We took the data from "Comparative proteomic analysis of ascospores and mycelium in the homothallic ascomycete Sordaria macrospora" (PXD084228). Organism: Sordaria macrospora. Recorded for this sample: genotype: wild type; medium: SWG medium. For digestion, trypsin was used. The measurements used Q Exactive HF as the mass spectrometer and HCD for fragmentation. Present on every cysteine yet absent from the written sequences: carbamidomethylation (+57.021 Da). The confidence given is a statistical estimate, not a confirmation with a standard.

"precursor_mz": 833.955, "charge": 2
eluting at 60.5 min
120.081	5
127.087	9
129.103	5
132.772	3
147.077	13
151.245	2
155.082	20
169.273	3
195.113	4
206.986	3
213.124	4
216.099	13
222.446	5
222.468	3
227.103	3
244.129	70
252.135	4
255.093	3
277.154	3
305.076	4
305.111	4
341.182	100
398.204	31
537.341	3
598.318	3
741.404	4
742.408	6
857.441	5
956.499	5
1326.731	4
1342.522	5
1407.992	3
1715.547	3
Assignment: SQLKDGLDVLSLGPPQ (0.99)
Modifications: none; Formula: C73H123N19O25; Intensity explained: 82%; Protein: Rieske domain-containing protein (SMACR_09295, A0A8S9A1D5); Position in protein: 583-598; Taxon: Sordaria macrospora; Measured neutral mass: 1665.895 Da; Order not fixed by the main ion series: S1-Q2, L3-L7, S11-L12
Annotation: internal GP-CO 127.087; y1 147.077; internal GP 155.082; internal PP 195.113; b2 216.099; y2-NH3 227.103; y2 244.129; internal GPP 252.135; y3 341.182; y4 398.204; y6 598.318; b7 742.408; b8 857.441; b9 956.499; b13 1326.731